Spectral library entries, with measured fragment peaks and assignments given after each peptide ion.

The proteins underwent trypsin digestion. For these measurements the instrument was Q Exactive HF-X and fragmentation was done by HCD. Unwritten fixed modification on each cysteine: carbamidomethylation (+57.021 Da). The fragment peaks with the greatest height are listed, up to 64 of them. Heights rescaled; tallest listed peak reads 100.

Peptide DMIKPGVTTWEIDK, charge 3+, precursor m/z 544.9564
m=104.055 h=33 Imm-M
m=120.083 h=89
m=129.104 h=100 y1-H2O
m=130.088 h=15 y1-NH3
m=136.078 h=22
m=145.100 h=10
m=147.115 h=27 y1
m=155.083 h=11
m=157.136 h=60
m=159.094 h=22 Imm-W
m=169.099 h=7
m=171.079 h=63
m=171.151 h=9
m=173.095 h=12
m=175.123 h=17
m=185.131 h=56
m=197.132 h=10
m=199.183 h=11
m=200.106 h=14
m=215.142 h=14
m=219.083 h=72 a2
m=242.190 h=10
m=247.078 h=29 b2
m=254.153 h=12 internal PGV
m=262.143 h=19 y2
m=288.127 h=8
m=289.166 h=49
m=300.922 h=9
m=310.216 h=8
m=316.133 h=9
m=318.150 h=10
m=375.229 h=18 y3
m=382.251 h=18 internal KPGV
m=387.168 h=7
m=397.212 h=7
m=398.217 h=8
m=404.195 h=88
m=486.262 h=8 y4-H2O
m=504.272 h=21 y4
m=521.281 h=8
m=535.228 h=24
m=535.781 h=7
m=573.303 h=16 y10^2
m=574.363 h=7
m=584.808 h=8
m=619.329 h=15
m=626.330 h=23
m=635.336 h=14
m=637.357 h=15 y11^2
m=690.354 h=34 y5
m=699.867 h=11
m=708.873 h=11
m=718.403 h=10
m=719.392 h=16
m=741.405 h=9 b7
m=746.380 h=8
m=789.436 h=26
m=791.406 h=25 y6
m=806.420 h=47
m=863.360 h=7
m=890.456 h=7
m=892.456 h=15 y7
m=905.487 h=32
m=1145.601 h=28 y10
ID confidence: secure, 99%